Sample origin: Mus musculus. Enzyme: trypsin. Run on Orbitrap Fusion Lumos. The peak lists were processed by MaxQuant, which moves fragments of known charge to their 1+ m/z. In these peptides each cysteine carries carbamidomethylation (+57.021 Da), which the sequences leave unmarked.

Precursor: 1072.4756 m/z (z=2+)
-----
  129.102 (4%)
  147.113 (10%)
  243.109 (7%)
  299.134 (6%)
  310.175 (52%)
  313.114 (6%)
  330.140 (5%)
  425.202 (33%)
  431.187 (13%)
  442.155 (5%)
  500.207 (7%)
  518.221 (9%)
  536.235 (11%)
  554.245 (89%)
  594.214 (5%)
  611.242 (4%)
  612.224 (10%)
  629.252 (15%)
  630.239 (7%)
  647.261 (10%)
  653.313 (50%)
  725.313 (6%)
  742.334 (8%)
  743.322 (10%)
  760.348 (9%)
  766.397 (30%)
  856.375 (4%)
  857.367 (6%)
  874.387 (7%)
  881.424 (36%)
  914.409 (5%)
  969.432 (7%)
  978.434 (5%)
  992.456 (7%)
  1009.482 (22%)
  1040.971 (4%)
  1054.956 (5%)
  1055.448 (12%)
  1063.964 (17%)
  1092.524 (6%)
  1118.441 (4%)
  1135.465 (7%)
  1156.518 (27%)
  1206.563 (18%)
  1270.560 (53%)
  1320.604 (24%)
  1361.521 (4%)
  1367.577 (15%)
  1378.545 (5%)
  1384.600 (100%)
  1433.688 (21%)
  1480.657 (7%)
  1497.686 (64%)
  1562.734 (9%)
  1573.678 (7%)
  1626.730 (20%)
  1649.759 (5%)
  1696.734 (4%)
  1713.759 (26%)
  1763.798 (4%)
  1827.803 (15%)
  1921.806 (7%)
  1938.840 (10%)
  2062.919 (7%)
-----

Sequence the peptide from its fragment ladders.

Precursor m/z 1072.4756 at 2+ works out to 2142.937 Da neutral mass.

y ladder, starting at 19.018 for water plus a proton, read from the C-terminus:
y1 147.113: +128.095 = K
y2 310.175: +163.062 = Y
y3 425.202: +115.027 = D
y4 554.245: +129.043 = E
y5 653.313: +99.068 = V
y6 766.397: +113.084 = L/I
y7 881.424: +115.027 = D
y8 1009.482: +128.058 = Q
y9 1156.518: +147.036 = M(+15.99)
y10 1270.560: +114.042 = N
y11 1384.600: +114.040 = N
y12 1497.686: +113.086 = L/I
y13 1626.730: +129.044 = E
y14 1713.759: +87.029 = S
y15 1827.803: +114.044 = N
From the final y ion to the full peptide (MH+): 316.14 = maybe C(+57.02) + R; order not shown

The b ions, taken from the N-terminus, build up from a proton (1.007):
b ion 431.187: +430.180 = a stretch that the mass alone does not identify
b ion 518.221: +87.034 = S
b ion 647.261: +129.040 = E
b ion 760.348: +113.087 = L/I
b ion 874.387: +114.039 = N
b ion 1135.465: +261.078 = maybe C(+57.02) + T, or M(+15.99) + N; order not shown
b ion 1378.545: +243.080 = maybe D + Q, or E + N; order not shown

From these steps alone: (316.14 Da)NSELNNM(ox)QDLVEDYK. L is written for L/I.

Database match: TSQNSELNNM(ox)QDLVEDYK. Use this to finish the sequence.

316.14 Da is TSQ, whose residues add up to 316.138.
Total: 2142.938 Da calculated, 2142.937 Da from the precursor.

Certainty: 99%
Peak annotations:
- y_1, 147.113
- y_2, 310.175
- y_3, 425.202
- y_4, 554.245
- y_5, 653.313
- y_6, 766.397
- y_7, 881.424
- y_8, 1009.482
- y_9, 1156.518
- y_10, 1270.560
- y_11, 1384.600
- y_12, 1497.686
- y_13, 1626.730
- y_14, 1713.759
- y_15, 1827.803
- y_15^2, 914.409
- y_16^2, 978.434
- b_4, 431.187
- b_5, 518.221
- b_6, 647.261
- b_7, 760.348
- b_8, 874.387
- b_10, 1135.465
- b_12, 1378.545
- y_1-H2O, 129.102
- y_4-H2O, 536.235
- y_8-NH3, 992.456
- y_9-CH4SO, 1092.524
- y_10-CH4SO, 1206.563
- y_11-CH4SO, 1320.604
- y_11-NH3, 1367.577
- y_12-CH4SO, 1433.688
- y_12-NH3, 1480.657
- y_13-CH4SO, 1562.734
- y_14-CH4SO, 1649.759
- y_14-NH3, 1696.734
- y_15-CH4SO, 1763.798
- y_16-NH3, 1938.840
- y_16-H2O^2, 969.432
- b_3-H2O, 299.134
- b_5-H2O, 500.207
- b_6-H2O, 629.252
- b_6-NH3, 630.239
- b_7-H2O, 742.334
- b_7-NH3, 743.322
- b_8-H2O, 856.375
- b_8-NH3, 857.367
- b_10-NH3, 1118.441
- b_12-NH3, 1361.521
- b_14-NH3, 1573.678
- parent-NH3^2, 1063.964
- internal-QN, 243.109
- internal-SQN, 330.140